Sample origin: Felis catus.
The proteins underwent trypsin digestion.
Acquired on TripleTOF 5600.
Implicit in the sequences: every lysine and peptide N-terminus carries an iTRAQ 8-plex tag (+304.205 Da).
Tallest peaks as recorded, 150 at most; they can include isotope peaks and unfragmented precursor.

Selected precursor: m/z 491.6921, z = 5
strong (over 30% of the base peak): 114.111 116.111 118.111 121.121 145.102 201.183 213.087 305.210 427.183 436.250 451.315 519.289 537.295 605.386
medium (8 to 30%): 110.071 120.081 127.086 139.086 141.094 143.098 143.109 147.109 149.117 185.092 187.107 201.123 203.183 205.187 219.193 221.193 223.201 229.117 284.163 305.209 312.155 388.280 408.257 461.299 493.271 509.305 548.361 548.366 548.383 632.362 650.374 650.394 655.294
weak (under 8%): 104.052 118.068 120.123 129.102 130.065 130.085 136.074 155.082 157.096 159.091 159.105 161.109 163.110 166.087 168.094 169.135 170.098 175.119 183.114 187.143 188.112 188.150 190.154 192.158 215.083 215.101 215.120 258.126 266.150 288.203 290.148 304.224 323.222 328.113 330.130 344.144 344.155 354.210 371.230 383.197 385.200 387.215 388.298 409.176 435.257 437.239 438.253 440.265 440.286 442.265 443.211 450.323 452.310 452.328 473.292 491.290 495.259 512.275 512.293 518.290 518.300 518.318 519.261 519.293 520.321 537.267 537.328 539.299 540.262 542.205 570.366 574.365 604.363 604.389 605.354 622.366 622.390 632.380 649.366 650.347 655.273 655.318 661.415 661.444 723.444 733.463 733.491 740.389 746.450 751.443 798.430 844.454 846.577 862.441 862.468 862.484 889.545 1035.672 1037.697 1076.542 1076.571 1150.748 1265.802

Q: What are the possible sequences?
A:
- MTLPDVDLDLKGPK [confident, 99%]

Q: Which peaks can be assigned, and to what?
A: 121.121: tag reporter | 116.111: tag reporter | 118.111: tag reporter | 114.111: tag reporter | 519.289: b2-H2O | 436.250: b1 | 451.315: y1 | 537.295: b2 | 305.210: intact tag | 605.386: y3 | 548.366: y2 | 312.155: internal-PDV | 408.257: a1 | 650.394: b3 | 509.305: a2 | 540.262: internal-PDVDL | 632.380: b3-H2O | 344.144: internal-DLD | 622.390: a3 | 862.468: b5 | 1037.697: y4 | 120.123: tag reporter | 661.415: internal-DLK | 443.211: internal-DVDL | 104.052: imm. M | 1076.571: b7 | 1150.748: y5 | 844.454: b5-H2O | 1265.802: y6

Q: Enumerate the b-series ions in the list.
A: b1, b2, b3, b5 and b7.

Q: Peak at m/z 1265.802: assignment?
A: m/z 1265.802 represents y6, namely the last 6 residues (DLKGPK), charge 1+.